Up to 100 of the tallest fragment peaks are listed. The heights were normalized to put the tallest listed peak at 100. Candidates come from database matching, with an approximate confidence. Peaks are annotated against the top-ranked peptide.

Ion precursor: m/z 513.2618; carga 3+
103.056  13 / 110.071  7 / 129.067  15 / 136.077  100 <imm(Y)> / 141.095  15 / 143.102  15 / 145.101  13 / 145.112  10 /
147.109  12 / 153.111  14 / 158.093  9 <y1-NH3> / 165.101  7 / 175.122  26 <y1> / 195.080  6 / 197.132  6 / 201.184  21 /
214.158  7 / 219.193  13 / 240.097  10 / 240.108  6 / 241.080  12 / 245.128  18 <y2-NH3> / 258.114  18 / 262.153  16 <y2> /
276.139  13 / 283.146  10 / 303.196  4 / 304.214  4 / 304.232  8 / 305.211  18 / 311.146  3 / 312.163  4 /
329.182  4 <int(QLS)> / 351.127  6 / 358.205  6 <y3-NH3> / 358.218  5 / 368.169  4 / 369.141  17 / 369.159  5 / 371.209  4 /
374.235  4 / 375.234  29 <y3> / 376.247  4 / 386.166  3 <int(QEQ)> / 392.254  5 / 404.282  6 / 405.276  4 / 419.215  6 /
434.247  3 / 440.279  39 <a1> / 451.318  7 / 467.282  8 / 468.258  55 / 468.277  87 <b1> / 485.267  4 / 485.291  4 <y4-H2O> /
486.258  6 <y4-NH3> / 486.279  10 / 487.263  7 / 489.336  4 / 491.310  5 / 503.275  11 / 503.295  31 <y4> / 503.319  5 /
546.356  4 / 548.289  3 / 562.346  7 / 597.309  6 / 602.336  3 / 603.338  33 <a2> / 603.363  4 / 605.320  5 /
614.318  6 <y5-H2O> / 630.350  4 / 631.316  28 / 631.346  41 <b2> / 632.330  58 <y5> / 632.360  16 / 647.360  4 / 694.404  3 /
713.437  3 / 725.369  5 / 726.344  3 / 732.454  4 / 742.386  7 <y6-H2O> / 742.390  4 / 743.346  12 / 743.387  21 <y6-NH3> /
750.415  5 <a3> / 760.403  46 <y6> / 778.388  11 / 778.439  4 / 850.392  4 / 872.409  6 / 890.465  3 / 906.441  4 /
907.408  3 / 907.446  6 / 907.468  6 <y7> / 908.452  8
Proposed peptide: [iTRAQ8plex]-YYFQEQLSR (confident, 99%)
Modifications: an iTRAQ 8-plex tag on the N-terminus; Elemental formula: C64[13C]7H104N17[15N]O20; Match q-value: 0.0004; Source protein: Gamma carbonic anhydrase 1 (Ahy_B06g086132, A0A444YWV3); Species: Arachis hypogaea; Order not fixed by the main ion series: none

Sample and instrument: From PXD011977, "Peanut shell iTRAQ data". Biological source: Arachis hypogaea. Sample conditions: run type: fraction series; material: shell; extract: high-pH reversed-phase peptide fraction; itraq channels: mixed treatment conditions. Digested with trypsin. Acquisition instrument: TripleTOF 5600.